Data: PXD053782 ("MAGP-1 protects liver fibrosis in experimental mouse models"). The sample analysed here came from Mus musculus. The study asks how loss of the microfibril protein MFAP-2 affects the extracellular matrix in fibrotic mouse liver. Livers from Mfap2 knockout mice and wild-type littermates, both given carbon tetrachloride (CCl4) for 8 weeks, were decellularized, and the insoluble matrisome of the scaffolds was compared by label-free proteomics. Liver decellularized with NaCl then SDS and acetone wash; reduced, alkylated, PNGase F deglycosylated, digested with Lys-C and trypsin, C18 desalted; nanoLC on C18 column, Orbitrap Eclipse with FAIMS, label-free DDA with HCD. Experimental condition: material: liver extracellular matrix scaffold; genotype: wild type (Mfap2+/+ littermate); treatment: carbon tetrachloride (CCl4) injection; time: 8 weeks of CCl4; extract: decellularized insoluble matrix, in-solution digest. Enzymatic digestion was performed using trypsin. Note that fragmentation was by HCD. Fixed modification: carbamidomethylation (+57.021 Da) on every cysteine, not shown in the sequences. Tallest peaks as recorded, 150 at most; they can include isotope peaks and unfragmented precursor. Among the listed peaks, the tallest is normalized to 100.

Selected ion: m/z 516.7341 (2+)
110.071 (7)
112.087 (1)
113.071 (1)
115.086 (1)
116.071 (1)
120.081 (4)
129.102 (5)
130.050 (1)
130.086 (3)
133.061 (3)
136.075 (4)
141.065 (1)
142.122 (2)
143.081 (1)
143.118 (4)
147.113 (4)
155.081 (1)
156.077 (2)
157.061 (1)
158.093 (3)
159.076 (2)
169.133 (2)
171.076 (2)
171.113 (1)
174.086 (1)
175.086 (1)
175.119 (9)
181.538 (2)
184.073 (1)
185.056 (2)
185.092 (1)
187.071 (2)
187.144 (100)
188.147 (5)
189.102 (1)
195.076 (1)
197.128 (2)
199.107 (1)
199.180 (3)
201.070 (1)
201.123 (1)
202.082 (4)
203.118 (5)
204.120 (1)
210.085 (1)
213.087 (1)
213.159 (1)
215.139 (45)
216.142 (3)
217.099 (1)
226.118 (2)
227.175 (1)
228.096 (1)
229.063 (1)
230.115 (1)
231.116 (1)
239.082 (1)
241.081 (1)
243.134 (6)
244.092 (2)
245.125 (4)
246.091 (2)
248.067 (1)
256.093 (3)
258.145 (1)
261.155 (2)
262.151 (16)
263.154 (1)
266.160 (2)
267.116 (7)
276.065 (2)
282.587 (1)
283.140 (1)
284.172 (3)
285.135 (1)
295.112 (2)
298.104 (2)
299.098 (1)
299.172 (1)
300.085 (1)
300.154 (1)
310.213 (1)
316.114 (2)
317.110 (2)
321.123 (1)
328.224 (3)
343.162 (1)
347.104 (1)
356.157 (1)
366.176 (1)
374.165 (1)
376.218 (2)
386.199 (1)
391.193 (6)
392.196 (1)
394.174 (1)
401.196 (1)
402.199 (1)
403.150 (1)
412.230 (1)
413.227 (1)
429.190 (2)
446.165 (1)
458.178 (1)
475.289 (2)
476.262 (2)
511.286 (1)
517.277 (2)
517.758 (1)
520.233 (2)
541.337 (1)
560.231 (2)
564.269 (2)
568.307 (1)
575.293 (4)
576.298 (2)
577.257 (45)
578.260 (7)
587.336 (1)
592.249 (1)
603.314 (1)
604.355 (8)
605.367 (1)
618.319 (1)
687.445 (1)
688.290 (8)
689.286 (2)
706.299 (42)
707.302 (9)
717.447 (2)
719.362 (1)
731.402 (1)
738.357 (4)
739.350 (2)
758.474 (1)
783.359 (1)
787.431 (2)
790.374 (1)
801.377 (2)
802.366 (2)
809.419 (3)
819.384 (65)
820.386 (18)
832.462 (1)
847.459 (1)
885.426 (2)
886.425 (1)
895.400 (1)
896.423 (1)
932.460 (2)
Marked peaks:
y1	147.113
y2	284.172
y5	575.293
y6	738.357
y7	885.426
b2	295.112
b3	458.178
y1-H2O	129.102
y1-NH3	130.086
y2-H2O	266.160
y3-H2O	413.227
b3-CH4SO	394.174
a2	267.116
H immonium	110.071
F immonium	120.081
Y immonium	136.075
y5 iso1	576.298
y7 iso1	886.425
Sequences that fit: {"M[+15.9949]FYGSFHK": 0.90}
Elemental formula: C49H65N11O12S
Calculated monoisotopic mass: 1031.4535 Da
Explained intensity: 9%
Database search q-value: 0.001
Taxon: Mus musculus
Neutral mass: 1031.454 Da
Residues whose order the peaks leave open: G4-F6
Further peaks fit a co-eluting peptide: TLLEGEESR, 2+, precursor 517.26. Ions: y1 175.119, b2 215.139, y2 262.151, b3 328.224, y3 391.193, y4 520.233, y5 577.257, y6 706.299, y7 819.384